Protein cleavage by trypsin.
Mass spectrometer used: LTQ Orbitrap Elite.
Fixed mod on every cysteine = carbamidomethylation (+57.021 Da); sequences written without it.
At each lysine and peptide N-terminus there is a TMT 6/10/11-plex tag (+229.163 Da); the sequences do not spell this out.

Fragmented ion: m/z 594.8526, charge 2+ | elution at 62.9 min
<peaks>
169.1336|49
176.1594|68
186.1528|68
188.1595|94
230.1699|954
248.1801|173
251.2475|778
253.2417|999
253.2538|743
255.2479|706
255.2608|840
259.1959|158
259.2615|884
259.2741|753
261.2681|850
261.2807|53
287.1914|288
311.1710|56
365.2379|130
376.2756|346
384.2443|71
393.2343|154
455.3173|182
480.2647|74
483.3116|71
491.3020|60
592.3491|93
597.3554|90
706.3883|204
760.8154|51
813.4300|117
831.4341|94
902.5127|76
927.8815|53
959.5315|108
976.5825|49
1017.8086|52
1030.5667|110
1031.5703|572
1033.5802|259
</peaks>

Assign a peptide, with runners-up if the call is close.
GPVNTDK
Reliability: 0.90

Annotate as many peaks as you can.
376.2756 -> y1; 491.3020 -> y2; 592.3491 -> y3; 706.3883 -> y4; 902.5127 -> y6; 287.1914 -> b1; 384.2443 -> b2; 483.3116 -> b3; 597.3554 -> b4; 813.4300 -> b6; 259.1959 -> a1; 455.3173 -> a3; 230.1699 -> whole tag

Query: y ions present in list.
y1, y2, y3, y4 and y6.

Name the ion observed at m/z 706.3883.
Assignment for m/z 706.3883: y4, i.e. the last 4 residues (NTDK), charge 1+.